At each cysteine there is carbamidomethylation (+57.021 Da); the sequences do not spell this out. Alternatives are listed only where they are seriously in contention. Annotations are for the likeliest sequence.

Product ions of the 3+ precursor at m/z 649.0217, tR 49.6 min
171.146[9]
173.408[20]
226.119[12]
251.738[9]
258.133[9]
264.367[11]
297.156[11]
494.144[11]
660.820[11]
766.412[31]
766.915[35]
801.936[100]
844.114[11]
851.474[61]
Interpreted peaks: {"y13²⁺": 766.412, "y14²⁺ +A": 801.936, "y15²⁺ +V": 851.474, "b3-H2O": 226.119, "y13²⁺ iso1": 766.915}
Sequence: GSVVASW(+31.99)LLDLAADALRR
Estimated probability: 30%
Precursor neutral mass: 1944.043 Da

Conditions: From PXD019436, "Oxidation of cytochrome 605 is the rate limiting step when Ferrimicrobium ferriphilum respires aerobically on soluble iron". The sample was sourced from Ferrimicrobium acidiphilum DSM 19497. The sample: strain: DSM 19497; material: cells. Protein digestion was performed with trypsin. Measured on Orbitrap Fusion (HCD).